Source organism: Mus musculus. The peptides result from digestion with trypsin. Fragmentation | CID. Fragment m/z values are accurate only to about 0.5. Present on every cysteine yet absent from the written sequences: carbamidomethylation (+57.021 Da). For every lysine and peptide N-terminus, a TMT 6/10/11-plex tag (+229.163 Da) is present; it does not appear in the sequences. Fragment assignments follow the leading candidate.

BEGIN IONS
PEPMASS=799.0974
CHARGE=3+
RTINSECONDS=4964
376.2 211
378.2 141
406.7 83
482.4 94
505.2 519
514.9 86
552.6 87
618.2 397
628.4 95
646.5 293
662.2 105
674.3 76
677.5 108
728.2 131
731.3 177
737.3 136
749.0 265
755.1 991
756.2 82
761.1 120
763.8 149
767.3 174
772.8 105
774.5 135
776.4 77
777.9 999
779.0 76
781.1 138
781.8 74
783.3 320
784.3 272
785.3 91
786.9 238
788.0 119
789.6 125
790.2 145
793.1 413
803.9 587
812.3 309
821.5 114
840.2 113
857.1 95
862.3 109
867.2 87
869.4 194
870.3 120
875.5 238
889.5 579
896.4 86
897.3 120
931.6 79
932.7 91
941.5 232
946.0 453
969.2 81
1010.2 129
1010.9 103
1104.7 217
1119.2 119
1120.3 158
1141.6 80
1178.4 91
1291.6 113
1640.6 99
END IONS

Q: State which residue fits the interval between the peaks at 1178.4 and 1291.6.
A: The gap is 113.2, which matches leucine or isoleucine (L/I), residue mass 113.1.

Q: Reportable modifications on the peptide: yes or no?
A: Modifications to report: none.

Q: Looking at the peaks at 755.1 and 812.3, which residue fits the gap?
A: Taking the difference yields 57.2, in agreement with glycine (G), residue mass 57.0.

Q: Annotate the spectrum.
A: y_1 at 376.2, y_2 at 505.2, y_3 at 618.2, y_4 at 755.1, y_4^2+ at 378.2, y_5 at 812.3, y_6 at 941.5, y_7 at 1104.7, y_11^2+ at 767.3, y_13^2+ at 867.2, y_14^2+ at 932.7, b_4 at 662.2, b_6 at 862.3, b_9 at 1178.4, b_10 at 1291.6, b_10^2+ at 646.5, b_11^2+ at 728.2, b_13 at 1640.6, b_14^2+ at 889.5, b_15^2+ at 946.0, b_16^2+ at 1010.9, y_4-18 at 737.3, b_5-18 at 731.3, b_12-18^2+ at 783.3, y_5^2+ or y_8^3+ at 406.7, parent-18^3+ at 793.1, y_4 13C at 756.2

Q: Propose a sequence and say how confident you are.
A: MGLMSLTTNLYEGHIEK [0.99]

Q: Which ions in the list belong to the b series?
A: b4, b6, b9, b10, b11, b13, b14, b15 and b16.

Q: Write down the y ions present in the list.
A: y1, y2, y3, y4, y5, y6, y7, y11, y13 and y14.

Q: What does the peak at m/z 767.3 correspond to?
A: It is y_11^2+ at m/z 767.3: the last 11 residues (TTNLYEGHIEK), charge 2+.

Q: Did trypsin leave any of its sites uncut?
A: No site was missed.